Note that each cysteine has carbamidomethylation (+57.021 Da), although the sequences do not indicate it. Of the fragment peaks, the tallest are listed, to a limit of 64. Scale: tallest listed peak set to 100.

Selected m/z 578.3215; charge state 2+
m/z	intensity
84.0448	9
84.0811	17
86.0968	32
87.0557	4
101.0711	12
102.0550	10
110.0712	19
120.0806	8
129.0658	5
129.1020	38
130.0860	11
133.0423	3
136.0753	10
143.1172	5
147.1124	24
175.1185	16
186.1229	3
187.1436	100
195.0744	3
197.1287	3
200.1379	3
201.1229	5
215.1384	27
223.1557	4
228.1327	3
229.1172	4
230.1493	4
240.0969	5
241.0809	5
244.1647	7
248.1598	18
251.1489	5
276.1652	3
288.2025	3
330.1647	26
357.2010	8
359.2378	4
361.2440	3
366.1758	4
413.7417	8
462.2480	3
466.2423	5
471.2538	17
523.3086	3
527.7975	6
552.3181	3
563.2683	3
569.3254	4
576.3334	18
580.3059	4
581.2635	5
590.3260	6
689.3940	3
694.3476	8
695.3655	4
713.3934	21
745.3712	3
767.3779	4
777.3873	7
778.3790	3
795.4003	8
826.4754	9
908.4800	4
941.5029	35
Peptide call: TIDLHSQITK, high, 99%
Modifications: none
Elemental formula: C50H86N14O17
Calculated mass: 1154.6295 Da
Error: -0.9 ppm
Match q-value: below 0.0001
Protein's organism: Nasonia vitripennis
Measured neutral mass: 1154.628 Da
Residues the ladder does not order: S6-Q7
Interpreted peaks: 187.1436: a2 | 129.1020: y1-H2O | 941.5029: y8 | 86.0968: imm(L/I) | 215.1384: b2 | 330.1647: b3 | 147.1124: y1 | 713.3934: y6 | 110.0712: imm(H) | 576.3334: y5 | 248.1598: y2 | 471.2538: y8 2+ | 84.0811: imm(K-NH3) | 101.0711: imm(Q) | 130.0860: y1-NH3 | 84.0448: imm(Q-NH3) | 826.4754: y7 | 357.2010: y6 2+ | 795.4003: b7 | 413.7417: y7 2+ | 777.3873: b7-H2O | 527.7975: y9 2+ | 201.1229: int ID-CO | 466.2423: int LHSQ | 251.1489: int LH | 223.1557: int LH-CO | 580.3059: b5 | 230.1493: y2-H2O | 366.1758: int DLH | 908.4800: b8 | 229.1172: int ID | 462.2480: y8-H2O 2+ | 361.2440: y3 | 197.1287: b2-H2O

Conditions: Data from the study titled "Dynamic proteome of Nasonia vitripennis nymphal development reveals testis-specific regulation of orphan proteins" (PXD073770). The material is from Nasonia vitripennis. Protease for the digest: trypsin. The experiment used Q Exactive HF as its mass spectrometer.